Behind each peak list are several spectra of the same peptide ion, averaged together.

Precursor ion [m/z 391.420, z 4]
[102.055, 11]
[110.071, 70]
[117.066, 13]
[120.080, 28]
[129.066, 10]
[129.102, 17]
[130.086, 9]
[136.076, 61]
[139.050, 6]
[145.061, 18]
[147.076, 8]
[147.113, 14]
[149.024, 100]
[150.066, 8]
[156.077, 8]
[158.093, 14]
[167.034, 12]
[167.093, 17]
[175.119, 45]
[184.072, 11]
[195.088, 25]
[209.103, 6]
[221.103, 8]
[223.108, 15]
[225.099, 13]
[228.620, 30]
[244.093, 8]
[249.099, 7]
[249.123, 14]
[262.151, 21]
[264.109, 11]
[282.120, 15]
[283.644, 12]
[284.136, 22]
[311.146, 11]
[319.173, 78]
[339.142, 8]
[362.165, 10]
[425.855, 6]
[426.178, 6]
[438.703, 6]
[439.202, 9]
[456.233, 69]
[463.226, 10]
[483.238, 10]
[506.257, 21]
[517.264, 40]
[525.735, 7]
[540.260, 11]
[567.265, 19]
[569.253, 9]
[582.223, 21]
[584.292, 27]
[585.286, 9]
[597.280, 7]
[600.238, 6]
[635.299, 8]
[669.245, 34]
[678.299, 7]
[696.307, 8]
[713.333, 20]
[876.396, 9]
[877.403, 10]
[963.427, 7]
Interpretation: SGSGHSSSYEQHGSR [0.99]
Mods: none; Monoisotopic mass: 1561.6506 Da; Share of listed intensity explained: 61%; Cleavages seen: 11 of 14; Protein: Hornerin (HRNR, Q86YZ3); Order not fixed by the main ion series: S1-G2, S3-H5
Peak annotations: y1 at 175.12 | y2 at 262.15 | y3 at 319.17 | y4 at 456.23 | y4(2+) at 228.62 | y5 at 584.29 | y6 at 713.33 | y7 at 876.40 | y7(2+) at 438.70 | y8 at 963.43 | y9(2+) at 525.74 | y10(2+) at 569.25 | b2 at 145.06 | b5 at 426.18 | b7 at 600.24 | y1-NH3 at 158.09 | y4-NH3 at 439.20 | y5-NH3 at 567.27 | y5-H2O(2+) at 283.64 | y5-NH3(2+) at 284.14 | y6-NH3 at 696.31 | b7-H2O at 582.22 | a2 at 117.07 | internal-GH-CO at 167.09 | internal-GH at 195.09 | internal-HS at 225.10 | internal-SGH-H2O at 264.11 | internal-SGH at 282.12 | internal-GSGH at 339.14 | imm. E at 102.06 | imm. H at 110.07 | imm. Y at 136.08 | y5 isotope at 585.29 | y7 isotope at 877.40

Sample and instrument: Biological source: Homo sapiens. Fragmentation was done with HCD.